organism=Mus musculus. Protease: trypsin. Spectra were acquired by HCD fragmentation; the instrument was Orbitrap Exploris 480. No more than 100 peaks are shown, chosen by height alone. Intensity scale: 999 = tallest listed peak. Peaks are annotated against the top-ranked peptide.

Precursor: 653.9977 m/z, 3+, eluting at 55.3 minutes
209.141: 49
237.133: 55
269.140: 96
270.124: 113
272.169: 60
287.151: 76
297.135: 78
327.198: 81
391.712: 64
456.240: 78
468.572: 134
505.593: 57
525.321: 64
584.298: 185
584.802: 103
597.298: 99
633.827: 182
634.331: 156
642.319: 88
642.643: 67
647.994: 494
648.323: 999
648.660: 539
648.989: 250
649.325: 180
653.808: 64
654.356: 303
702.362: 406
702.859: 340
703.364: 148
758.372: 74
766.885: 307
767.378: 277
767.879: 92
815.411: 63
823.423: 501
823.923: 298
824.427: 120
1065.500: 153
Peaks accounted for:
- 209.14: int HV-CO
- 237.13: int HV
- 272.17: y2
- 287.15: a2
- 297.14: b2-H2O
- 327.20: y5^2
- 391.71: y6^2
- 456.24: y7^2
- 525.32: y4
- 584.30: y9^2
- 584.80: y9^2+i
- 633.83: y10^2
- 634.33: y10^2+i
- 647.99: precursor-H2O^3
- 648.32: precursor-NH3^3
- 648.66: precursor-NH3^3+i
- 648.99: precursor-NH3^3+2i
- 649.33: precursor-NH3^3+3i
- 702.36: y11^2
- 702.86: y11^2+i
- 703.36: y11^2+2i
- 758.37: y12-NH3^2
- 766.89: y12^2
- 823.42: y13^2
- 823.92: y13^2+i
- 824.43: y13^2+2i
Plausible peptides:
* QWLEHVQQEEQPRPR, probability 99%
PTMs: none
Chemical formula: C85H130N28O26
Monoisotopic mass: 1958.9711 Da
Precursor mass error: +0.1 ppm
Cleavages seen: 10 of 14
Protein: Intersectin-1 (Itsn1, Q9Z0R4)
Residues: 658-672
Neutral mass: 1958.971 Da
Stretches of unproven order: Q1-W2, P12-R13, P14-R15